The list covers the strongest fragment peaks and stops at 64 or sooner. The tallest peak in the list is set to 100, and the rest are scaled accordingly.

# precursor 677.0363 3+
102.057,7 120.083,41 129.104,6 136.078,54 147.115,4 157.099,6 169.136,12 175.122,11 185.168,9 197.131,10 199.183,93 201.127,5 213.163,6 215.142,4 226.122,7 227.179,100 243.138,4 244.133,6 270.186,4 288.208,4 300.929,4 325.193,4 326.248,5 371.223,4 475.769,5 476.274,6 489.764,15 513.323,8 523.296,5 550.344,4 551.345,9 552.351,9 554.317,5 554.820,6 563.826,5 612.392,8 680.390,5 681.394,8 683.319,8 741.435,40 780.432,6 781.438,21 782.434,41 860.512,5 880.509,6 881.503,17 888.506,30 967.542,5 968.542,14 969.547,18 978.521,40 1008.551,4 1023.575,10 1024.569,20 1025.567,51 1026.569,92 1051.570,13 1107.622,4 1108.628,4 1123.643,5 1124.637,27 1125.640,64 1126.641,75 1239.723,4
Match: RATLAVEFYPVVC(+57.02)GTAFK
Posterior probability: 0.90
Modified residues: carbamidomethylation on C13; Elemental formula: C94H145N23O25S; Monoisotopic mass: 2028.0503 Da; Precursor error: +18.1 ppm; Explained intensity: 25%; Backbone bonds with an ion: 7 of 17; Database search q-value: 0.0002; Order not shown by the fragments: R1-A5, P10-C13, G14-F17
Ion assignments:
102.057  imm. E
120.083  imm. F
129.104  y1-H2O
136.078  imm. Y
147.115  y1
371.223  b7++
489.764  y9++
513.323  b5
523.296  y5
612.392  b6
741.435  b7
860.512  a8
888.506  b8
978.521  y9
1023.575  a9
1051.570  b9

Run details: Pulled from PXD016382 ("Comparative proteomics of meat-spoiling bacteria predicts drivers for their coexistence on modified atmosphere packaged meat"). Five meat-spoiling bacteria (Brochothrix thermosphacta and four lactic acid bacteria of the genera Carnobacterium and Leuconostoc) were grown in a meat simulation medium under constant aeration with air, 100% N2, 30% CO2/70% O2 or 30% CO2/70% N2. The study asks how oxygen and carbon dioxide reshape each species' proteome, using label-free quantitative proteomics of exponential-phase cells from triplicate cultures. Conditions of this sample: material: bacterial cells; medium: meat simulation medium; time: exponential growth phase. The proteins had been digested by trypsin. Note that the data were acquired on Q Exactive HF-X with HCD fragmentation.